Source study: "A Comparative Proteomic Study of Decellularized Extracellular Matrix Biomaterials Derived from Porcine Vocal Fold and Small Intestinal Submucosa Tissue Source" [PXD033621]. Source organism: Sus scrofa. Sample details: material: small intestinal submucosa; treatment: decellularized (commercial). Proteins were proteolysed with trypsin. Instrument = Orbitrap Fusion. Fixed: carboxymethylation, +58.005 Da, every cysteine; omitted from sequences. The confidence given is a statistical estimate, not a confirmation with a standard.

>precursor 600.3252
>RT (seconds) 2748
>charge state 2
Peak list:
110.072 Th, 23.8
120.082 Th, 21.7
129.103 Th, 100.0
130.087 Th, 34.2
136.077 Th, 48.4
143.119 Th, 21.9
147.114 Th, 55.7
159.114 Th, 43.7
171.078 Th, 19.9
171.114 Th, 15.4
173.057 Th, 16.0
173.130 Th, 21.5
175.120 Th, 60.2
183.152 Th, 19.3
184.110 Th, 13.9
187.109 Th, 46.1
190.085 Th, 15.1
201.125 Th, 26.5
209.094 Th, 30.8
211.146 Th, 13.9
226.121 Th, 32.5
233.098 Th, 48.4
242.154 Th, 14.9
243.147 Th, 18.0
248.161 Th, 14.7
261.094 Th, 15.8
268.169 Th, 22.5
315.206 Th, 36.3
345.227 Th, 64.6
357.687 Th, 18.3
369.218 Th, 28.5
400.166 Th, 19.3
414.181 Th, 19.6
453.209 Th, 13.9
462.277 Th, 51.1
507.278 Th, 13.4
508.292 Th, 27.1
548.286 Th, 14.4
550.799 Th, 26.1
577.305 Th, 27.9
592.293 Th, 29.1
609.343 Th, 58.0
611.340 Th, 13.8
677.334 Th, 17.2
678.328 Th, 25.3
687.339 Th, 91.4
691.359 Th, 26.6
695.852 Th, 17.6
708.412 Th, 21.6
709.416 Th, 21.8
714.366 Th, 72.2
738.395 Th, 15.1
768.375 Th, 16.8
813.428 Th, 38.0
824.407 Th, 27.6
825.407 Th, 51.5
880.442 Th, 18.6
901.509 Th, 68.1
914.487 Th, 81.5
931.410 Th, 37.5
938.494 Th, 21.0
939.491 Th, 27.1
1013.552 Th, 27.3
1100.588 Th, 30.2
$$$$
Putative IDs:
- VSVTVHDFPAK | 99%
Molecular formula: C55H86N14O16
Monoisotopic mass: 1198.6346 Da
Mass error: +1.0 ppm
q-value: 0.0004
Observed mass: 1198.636 Da
Marked peaks:
110.07,Imm-H
120.08,Imm-F
129.10,y1-H2O
130.09,y1-NH3
147.11,y1
159.11,a2
187.11,b2
201.13,y2-NH3
268.17,b3-H2O
315.21,y3
357.69,y6²⁺
369.22,b4-H2O
400.17,internal HDF
462.28,y4
507.28,y9²⁺
550.80,y10²⁺
577.31,y5
714.37,y6
738.40,b7
813.43,y7
914.49,y8
1013.55,y9
1100.59,y10